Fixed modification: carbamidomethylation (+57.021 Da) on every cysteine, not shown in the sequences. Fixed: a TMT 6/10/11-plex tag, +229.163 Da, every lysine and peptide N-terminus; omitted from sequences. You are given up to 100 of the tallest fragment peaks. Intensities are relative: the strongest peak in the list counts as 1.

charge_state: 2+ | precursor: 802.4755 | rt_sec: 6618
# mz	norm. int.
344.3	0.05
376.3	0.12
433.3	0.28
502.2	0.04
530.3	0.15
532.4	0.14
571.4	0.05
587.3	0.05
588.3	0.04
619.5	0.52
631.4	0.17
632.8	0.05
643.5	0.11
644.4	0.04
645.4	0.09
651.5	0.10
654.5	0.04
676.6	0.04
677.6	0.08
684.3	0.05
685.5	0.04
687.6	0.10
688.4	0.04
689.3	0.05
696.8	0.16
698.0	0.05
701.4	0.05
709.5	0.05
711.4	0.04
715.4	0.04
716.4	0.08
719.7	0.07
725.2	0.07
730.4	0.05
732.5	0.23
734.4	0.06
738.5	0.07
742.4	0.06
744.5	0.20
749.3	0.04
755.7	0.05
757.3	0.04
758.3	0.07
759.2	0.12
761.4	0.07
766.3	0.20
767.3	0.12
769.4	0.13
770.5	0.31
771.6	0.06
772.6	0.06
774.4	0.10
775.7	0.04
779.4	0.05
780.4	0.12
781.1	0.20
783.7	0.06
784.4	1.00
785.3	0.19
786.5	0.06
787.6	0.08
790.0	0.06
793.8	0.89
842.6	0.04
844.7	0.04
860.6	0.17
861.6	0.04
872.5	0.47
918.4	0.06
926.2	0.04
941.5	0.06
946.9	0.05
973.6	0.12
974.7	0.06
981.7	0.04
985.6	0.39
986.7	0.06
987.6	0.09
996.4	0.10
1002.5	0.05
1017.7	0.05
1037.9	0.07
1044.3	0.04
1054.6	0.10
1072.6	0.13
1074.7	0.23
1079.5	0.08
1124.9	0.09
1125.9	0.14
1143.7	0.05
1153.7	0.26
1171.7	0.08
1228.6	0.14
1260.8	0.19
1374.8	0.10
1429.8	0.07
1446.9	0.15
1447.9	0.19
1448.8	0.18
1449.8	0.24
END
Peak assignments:
376.3  y1 +K
433.3  y2 +G
532.4  y3 +V
619.5  y4 +S
732.5  y5 +I
860.6  y6 +Q
973.6  y7 +L
1074.7  y8 +T
1260.8  y10 +GE
344.3  b1 +N
530.3  b3 +GE
631.4  b4 +T
744.5  b5 +L
872.5  b6 +Q
985.6  b7 +I
1072.6  b8 +S
1171.7  b9 +V
1228.6  b10 +G
842.6  y6-H2O
1054.6  b8-H2O
1153.7  b9-H2O
716.4  a5
1143.7  a9
793.8  p-H2O++
861.6  y6 isotope
974.7  y7 isotope
986.7  b7 isotope
Candidate: NGETLQISVGK
ID confidence: 0.99
Calculated mass: 1602.9347 Da; Precursor error: +1.1 ppm; Share of listed intensity explained: 43%; From protein: Thioredoxin-related transmembrane protein 4 (Tmx4, Q8C0L0); Taxon: Mus musculus; Observed mass: 1602.936 Da

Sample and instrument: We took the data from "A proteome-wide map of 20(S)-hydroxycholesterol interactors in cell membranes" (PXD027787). This one is from Mus musculus. Sample details: strain: NIH3T3; material: cell lysate; extract: biotinylated 20(S)-hydroxycholesterol probe pulldown; method: TMT6plex labelling, real-time search. Digest: trypsin. Fragmented by CID. Low-resolution MS/MS; allow 0.5 m/z on fragment masses.